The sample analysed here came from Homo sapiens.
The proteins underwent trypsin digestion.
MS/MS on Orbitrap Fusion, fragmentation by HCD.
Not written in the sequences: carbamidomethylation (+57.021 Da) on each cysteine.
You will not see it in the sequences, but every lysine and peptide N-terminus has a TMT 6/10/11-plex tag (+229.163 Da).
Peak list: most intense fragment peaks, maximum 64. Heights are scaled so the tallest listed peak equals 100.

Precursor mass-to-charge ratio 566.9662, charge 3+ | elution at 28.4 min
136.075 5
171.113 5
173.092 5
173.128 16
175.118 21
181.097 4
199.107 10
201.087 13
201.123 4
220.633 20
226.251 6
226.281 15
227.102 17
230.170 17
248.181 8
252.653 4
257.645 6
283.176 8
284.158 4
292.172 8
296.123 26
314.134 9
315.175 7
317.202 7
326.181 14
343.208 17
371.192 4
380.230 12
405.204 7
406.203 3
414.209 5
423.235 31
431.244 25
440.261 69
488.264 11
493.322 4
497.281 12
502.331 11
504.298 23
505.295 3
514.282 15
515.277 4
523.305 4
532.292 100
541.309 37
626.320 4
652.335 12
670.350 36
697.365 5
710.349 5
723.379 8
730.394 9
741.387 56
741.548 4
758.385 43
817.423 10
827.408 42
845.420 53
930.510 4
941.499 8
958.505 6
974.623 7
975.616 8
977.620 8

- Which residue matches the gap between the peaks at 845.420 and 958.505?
  The gap comes to 113.085. The residue that fits is leucine or isoleucine (L/I), residue mass 113.084.

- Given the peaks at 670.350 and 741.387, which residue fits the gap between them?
  Here the gap is 71.037, a match for alanine (A) with its residue mass of 71.037.

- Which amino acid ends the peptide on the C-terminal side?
  Arginine [R].

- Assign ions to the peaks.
  TP-CO internal (171.113), AE-CO internal (173.092), SI-CO internal (173.128), y1 (175.118), TP-H2O internal (181.097), TP internal (199.107), AE internal (201.087), SI internal (201.123), y4++ (220.633), PE internal (227.102), tag ion (230.170), PES-H2O internal (296.123), PES internal (314.134), b1 (317.202), y3-NH3 (326.181), y3 (343.208), y7++ (371.192), y4-NH3 (423.235), b2 (431.244), y4 (440.261), a3 (504.298), b3-H2O (514.282), b3 (532.292), y5 (541.309), y12-NH3++ (626.320), y6-H2O (652.335), y6 (670.350), y7-H2O (723.379), a5 (730.394), y7 (741.387), b5 (758.385), a6 (817.423), b6-H2O (827.408), b6 (845.420), a7 (930.510), y9 (941.499), b7 (958.505)

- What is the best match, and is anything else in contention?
  #1 SNTPESIAETPPAR, 99%

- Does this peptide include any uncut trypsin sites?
  No site was missed.

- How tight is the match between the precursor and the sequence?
  The calculated value is m/z 566.9668, and the resulting error is -1.1 ppm.